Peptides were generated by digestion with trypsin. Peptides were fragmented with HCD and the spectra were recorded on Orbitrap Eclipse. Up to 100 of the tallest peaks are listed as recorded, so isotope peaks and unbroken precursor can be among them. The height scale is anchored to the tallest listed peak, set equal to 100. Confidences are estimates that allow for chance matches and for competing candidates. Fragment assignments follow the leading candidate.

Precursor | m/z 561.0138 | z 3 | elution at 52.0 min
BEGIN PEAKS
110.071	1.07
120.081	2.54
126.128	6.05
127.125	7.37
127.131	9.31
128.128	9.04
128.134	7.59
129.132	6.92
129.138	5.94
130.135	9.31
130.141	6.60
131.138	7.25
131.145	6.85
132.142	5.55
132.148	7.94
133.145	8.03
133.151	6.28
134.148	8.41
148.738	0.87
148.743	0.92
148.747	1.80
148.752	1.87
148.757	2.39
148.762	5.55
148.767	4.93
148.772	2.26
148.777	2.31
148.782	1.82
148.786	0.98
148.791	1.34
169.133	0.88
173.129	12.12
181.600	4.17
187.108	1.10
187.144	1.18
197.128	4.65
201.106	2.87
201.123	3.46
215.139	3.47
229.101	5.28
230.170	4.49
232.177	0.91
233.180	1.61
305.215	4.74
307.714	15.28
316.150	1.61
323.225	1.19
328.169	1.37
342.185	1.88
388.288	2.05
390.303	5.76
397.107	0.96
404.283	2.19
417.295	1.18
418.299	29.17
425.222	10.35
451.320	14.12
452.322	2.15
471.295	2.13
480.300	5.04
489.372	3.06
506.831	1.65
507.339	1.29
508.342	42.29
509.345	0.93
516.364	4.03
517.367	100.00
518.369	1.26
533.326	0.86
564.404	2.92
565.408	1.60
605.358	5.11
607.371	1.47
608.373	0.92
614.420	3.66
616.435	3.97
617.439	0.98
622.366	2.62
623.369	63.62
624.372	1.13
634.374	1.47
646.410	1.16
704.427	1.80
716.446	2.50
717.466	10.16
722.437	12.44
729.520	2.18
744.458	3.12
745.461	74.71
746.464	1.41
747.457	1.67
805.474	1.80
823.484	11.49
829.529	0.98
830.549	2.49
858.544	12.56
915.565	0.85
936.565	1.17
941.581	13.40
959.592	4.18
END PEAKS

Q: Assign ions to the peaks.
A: b(2) at 517.367; b(4) at 745.461; y(3) at 623.369; y(2) at 508.342; b(1) at 418.299; y(1) at 451.320; b(6)-H2O at 941.581; b(5) at 858.544; y(4) at 722.437; internal-TV-CO at 173.129; y(5) at 823.484; a(4) at 717.466; tag reporter at 130.135; tag reporter at 127.131; tag reporter at 128.128; tag reporter at 134.148; tag reporter at 133.145; tag reporter at 132.148; tag reporter at 128.134; tag reporter at 127.125; tag reporter at 131.138; tag reporter at 129.132; tag reporter at 131.145; tag reporter at 130.141; tag reporter at 133.151; tag reporter at 126.128; tag reporter at 129.138; a(1) at 390.303; tag reporter at 132.142; internal-PM at 229.101; y(3)-H2O at 605.358; intact tag at 305.215; internal-VP at 197.128; b(6) at 959.592; b(3) at 614.420; internal-IT at 215.139; internal-TV at 201.123; a(2) at 489.372; internal-PM-CO at 201.106; a(5) at 830.549; y(1) isotope at 452.322; internal-PMI at 342.185; y(4)-H2O at 704.427; y(5)-H2O at 805.474; internal-TVD at 316.150; b(4) isotope at 746.464; internal-VPM at 328.169; b(2) isotope at 518.369; internal-IT-CO at 187.144; y(6) at 936.565; y(3) isotope at 624.372; y(2) isotope at 509.345; internal-VP-CO at 169.133

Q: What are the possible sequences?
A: (tmtpro)-IVPMITVDGK(tmtpro)
How sure: 99%

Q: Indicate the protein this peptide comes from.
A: Aldo-keto reductase family 1 member A1 (Akr1a1, Q9JII6), residues 299 to 308.

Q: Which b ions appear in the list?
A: b1, b2, b3, b4, b5 and b6.